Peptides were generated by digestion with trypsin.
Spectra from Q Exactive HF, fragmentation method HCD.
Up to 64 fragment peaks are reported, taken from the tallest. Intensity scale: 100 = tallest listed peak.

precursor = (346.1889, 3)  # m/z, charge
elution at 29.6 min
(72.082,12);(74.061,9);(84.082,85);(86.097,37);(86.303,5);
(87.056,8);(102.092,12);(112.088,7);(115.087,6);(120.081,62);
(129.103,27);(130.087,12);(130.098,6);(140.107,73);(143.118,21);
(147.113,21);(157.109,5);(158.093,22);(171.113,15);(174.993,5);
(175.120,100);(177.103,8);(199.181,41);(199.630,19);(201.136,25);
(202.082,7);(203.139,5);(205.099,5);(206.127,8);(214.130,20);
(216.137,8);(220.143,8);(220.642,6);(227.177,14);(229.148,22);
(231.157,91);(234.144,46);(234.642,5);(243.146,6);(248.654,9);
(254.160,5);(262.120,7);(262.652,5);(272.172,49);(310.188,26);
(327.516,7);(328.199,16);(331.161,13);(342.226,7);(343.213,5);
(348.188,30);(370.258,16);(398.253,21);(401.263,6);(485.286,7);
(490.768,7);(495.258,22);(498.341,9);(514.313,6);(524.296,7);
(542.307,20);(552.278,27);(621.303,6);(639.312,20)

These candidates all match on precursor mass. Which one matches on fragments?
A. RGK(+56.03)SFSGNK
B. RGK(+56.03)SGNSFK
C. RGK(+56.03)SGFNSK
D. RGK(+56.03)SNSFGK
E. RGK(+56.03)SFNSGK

Selected: C, RGK(+56.03)SGFNSK.

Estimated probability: 90%
Annotated peaks: 74.061 [y(1)^2] | 84.082 [imm. K-NH3] | 87.056 [imm. N] | 112.088 [imm. R-NH3] | 120.081 [imm. F] | 129.103 [y(1)-H2O] | 130.087 [y(1)-NH3] | 147.113 [y(1)] | 199.630 [b(3)^2] | 214.130 [b(2)] | 216.137 [y(2)-H2O] | 234.144 [y(2)] | 243.146 [b(4)^2] | 262.652 [b(5)-H2O^2] | 331.161 [y(3)-NH3] | 348.188 [y(3)] | 370.258 [a(3)] | 398.253 [b(3)] | 485.286 [b(4)] | 495.258 [y(4)] | 514.313 [a(5)] | 524.296 [b(5)-H2O] | 542.307 [b(5)] | 552.278 [y(5)] | 621.303 [y(6)-H2O] | 639.312 [y(6)]